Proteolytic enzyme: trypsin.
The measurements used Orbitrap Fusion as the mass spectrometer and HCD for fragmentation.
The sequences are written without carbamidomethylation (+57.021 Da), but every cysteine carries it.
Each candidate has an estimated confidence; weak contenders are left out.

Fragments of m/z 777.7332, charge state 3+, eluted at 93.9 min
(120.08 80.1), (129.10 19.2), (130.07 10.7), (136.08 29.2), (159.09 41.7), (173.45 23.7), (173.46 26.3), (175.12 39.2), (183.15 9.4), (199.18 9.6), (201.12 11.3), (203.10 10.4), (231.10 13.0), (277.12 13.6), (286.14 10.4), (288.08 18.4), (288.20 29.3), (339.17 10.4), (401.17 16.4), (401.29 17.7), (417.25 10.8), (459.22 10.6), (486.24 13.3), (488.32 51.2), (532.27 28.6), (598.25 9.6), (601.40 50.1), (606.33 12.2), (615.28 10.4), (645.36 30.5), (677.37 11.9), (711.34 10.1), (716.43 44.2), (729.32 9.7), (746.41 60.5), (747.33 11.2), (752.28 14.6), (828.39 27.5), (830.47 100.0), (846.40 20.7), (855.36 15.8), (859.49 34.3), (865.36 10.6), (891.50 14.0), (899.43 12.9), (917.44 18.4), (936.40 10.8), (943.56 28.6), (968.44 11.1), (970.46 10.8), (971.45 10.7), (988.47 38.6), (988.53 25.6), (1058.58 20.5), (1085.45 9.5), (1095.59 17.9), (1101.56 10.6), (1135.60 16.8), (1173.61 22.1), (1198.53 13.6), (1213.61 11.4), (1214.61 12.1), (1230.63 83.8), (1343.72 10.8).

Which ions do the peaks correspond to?
y1 +R at 175.12; y2 +L at 288.20; y3 +L at 401.29; y4 +S at 488.32; y5 +L at 601.40; y6 +D at 716.43; y7 +N at 830.47; y8 +L at 943.56; y9 +D at 1058.58; y10 +D at 1173.61; y11 +G at 1230.63; y12 +I at 1343.72; b7 at 747.33; b8 +V at 846.40; b9 +A at 917.44; b10 +A at 988.47; b11 +I at 1101.56; y11-NH3 at 1213.61; b4-H2O at 339.17; b5-H2O at 486.24; b6-H2O at 615.28; b7-H2O at 729.32; b8-H2O at 828.39; b9-H2O at 899.43; b10-H2O at 970.46; b10-NH3 at 971.45; internal LS at 201.12; internal FE at 277.12; internal IGD at 286.14; internal GDD at 288.08; internal IGDD at 401.17; immonium F at 120.08; y11-NH3 iso1 at 1214.61

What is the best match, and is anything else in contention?
EGLGFENVAAIGDDLNDLSLLR
ID confidence: 99%
Lower-ranked matches: n/a
Likely co-fragmented peptide: TEPIGPMDEDLFELTLDEIR, charge 3, m/z 778.38; its peaks: b2 at 231.10; y3 at 417.25; y4 at 532.27; y5 at 645.36; y6 at 746.41; y7 at 859.49; y8 at 988.53; b10 at 1085.45; y9 at 1135.60; b11 at 1198.53